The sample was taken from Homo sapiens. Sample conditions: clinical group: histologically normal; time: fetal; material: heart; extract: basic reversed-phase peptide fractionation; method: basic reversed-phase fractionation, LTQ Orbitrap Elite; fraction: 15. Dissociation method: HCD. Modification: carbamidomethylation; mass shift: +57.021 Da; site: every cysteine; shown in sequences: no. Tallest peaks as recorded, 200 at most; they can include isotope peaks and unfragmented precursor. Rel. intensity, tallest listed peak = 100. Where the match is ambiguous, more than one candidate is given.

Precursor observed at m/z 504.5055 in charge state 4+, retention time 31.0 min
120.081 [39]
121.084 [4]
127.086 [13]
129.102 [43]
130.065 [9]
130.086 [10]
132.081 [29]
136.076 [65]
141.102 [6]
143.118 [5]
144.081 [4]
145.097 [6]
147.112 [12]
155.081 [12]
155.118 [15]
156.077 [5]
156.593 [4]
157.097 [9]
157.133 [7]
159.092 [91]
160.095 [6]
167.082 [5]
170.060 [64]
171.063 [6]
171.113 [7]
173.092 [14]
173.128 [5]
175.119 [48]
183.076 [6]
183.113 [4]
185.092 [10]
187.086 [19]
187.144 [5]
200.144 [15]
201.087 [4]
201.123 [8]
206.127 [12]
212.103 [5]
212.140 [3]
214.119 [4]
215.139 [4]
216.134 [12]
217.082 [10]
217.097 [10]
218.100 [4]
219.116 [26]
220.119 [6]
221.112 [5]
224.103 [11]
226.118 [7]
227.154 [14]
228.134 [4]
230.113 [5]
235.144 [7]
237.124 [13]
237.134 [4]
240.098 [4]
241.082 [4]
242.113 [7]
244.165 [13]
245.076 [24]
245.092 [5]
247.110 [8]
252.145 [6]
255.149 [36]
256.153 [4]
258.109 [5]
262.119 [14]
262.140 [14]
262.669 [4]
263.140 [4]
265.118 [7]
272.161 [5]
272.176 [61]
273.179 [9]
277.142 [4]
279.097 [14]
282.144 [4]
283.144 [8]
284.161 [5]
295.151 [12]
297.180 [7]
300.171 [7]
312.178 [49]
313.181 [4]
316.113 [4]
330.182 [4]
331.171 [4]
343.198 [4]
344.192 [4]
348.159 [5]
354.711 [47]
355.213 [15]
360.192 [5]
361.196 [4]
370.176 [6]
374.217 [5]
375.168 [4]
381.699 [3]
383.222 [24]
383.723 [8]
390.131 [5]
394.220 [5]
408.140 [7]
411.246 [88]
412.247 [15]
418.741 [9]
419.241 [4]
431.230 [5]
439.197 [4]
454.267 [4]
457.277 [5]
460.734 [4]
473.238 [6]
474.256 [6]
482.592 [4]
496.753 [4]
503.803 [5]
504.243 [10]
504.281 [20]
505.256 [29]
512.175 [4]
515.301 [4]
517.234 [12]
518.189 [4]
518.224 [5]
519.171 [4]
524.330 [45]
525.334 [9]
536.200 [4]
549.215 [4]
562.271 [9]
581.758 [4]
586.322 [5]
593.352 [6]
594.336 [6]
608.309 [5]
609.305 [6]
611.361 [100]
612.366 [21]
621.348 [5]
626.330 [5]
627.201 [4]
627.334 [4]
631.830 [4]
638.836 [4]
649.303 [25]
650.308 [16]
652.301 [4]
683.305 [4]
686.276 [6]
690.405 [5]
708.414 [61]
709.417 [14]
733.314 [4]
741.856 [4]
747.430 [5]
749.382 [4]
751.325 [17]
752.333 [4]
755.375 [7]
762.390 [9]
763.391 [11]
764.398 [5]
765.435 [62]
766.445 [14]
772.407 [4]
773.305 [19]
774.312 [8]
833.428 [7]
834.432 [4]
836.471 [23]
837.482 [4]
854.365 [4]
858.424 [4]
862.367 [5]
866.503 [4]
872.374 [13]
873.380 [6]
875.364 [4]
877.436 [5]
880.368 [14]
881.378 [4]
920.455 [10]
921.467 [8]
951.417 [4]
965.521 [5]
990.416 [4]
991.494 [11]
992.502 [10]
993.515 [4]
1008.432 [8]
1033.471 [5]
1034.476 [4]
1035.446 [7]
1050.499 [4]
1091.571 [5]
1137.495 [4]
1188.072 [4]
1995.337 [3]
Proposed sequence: WISKQEYDEAGPSIVHR
Assignment confidence: 99%
Molecular formula: C90H135N25O28
Calculated mass: 2013.9908 Da
Precursor mass error: +1.0 ppm
Matched intensity: 55%
Residues whose order the peaks leave open: W1-I2, S3-K4, Q5-D8
Annotated peaks: 611.361 (y5) | 159.092 (imm(W)) | 411.246 (y3) | 136.076 (imm(Y)) | 765.435 (y7) | 272.176 (a2) | 708.414 (y6) | 312.178 (y2) | 175.119 (y1) | 354.711 (y6++) | 524.330 (y4) | 383.222 (y7++) | 245.076 (internal-DE) | 836.471 (y8) | 612.366 (y5 13C) | 355.213 (y6++ 13C) | 412.247 (y3 13C) | 766.445 (y7 13C) | 709.417 (y6 13C) | 173.092 (internal-EA-CO) | 279.097 (internal-YD) | 127.086 (internal-GP-CO) | 206.127 (y3++) | 295.151 (y2-NH3) | 155.081 (internal-GP) | 216.134 (internal-SK) | 517.234 (b8-NH3++) | 224.103 (internal-GPS-H2O) | 217.082 (internal-DE-CO) | 185.092 (internal-PS) | 525.334 (y4 13C) | 157.097 (internal-PS-CO) | 273.179 (a2 13C) | 418.741 (y8++) | 201.123 (internal-IS) | 383.723 (y7++ 13C) | 755.375 (b6-NH3) | 408.140 (internal-EYD) | 242.113 (internal-GPS) | 297.180 (y5-H2O++) | 226.118 (internal-AGP) | 300.171 (b2) | 160.095 (imm(W) 13C) | 593.352 (y5-H2O) | 594.336 (y5-NH3) | 183.076 (internal-EA-H2O) | 473.238 (internal-SKQE) | 474.256 (y9-H2O++) | 626.330 (b5-NH3) | 965.521 (y9) | 167.082 (internal-PS-H2O) | 258.109 (internal-QE) | 1033.471 (b8-NH3) | 747.430 (y7-H2O) | 374.217 (y7-H2O++) | 394.220 (y3-NH3) | 173.128 (internal-IS-CO) | 690.405 (y6-H2O) | 230.113 (internal-QE-CO) | 390.131 (internal-EYD-H2O) | 457.277 (internal-ISKQ) | 536.200 (internal-QEYD) | 1034.476 (b8-NH3 13C) | 316.113 (internal-DEA) | 344.192 (internal-SKQ) | 156.593 (y2++) | 858.424 (y15++) | 201.087 (internal-EA) | 741.856 (y13-H2O++) | 581.758 (b9-NH3++) | 183.113 (internal-IS-H2O) | 419.241 (y8++ 13C) | 627.334 (b5-NH3 13C) | 262.669 (y4++) | 237.134 (internal-VH) | 313.181 (y2 13C) | 240.098 (internal-QE-H2O) | 515.301 (b4)